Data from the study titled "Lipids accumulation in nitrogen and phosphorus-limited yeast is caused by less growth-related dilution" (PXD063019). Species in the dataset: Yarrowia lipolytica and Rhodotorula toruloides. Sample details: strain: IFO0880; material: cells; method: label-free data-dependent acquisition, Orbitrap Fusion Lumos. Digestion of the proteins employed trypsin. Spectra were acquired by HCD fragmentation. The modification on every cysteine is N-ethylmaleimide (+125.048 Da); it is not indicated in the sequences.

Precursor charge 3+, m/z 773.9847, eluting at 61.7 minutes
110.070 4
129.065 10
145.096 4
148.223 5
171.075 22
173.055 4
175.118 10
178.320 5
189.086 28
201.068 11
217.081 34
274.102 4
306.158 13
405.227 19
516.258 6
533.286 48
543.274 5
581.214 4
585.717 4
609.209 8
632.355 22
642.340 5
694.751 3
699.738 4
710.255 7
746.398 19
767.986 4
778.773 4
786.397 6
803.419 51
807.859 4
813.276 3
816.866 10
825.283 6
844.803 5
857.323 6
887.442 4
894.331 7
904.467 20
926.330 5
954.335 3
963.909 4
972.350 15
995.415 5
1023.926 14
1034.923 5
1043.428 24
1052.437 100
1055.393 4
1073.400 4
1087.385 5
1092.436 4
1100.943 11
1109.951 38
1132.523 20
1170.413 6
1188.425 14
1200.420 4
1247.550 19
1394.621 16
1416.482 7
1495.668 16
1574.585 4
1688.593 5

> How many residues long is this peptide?
It contains 19 residues.

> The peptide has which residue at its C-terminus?
Arginine, written R.

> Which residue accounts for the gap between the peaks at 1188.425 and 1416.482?
With a residue mass of 228.057, cysteine (C) with N-ethylmaleimide matches the gap of 228.057.

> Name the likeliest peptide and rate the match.
TDGGCEHTFDCTGNVQVMR (firm)

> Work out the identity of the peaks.
mz,ion
110.070,H immonium
173.055,int(DG)
175.118,y1
189.086,a2
217.081,b2
274.102,b3
306.158,y2
405.227,y3
516.258,y4-NH3
533.286,y4
585.717,b10-H2O^2
632.355,y5
699.738,b11-H2O^2
746.398,y6
767.986,parent-H2O^3
778.773,b13-H2O^2
786.397,y7-NH3
803.419,y7
807.859,y13-H2O^2
816.866,y13^2
825.283,b7
844.803,b14^2
887.442,y8-NH3
894.331,b15^2
904.467,y8
926.330,b8
995.415,y15^2
1023.926,y16^2
1043.428,y17-H2O^2
1052.437,y17^2
1055.393,b9-H2O
1073.400,b9
1100.943,y18-H2O^2
1109.951,y18^2
1132.523,y9
1170.413,b10-H2O
1188.425,b10
1247.550,y10
1394.621,y11
1416.482,b11
1495.668,y12
1688.593,b14

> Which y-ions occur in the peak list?
y1, y2, y3, y4, y5, y6, y7, y8, y9, y10, y11, y12, y13, y15, y16, y17 and y18.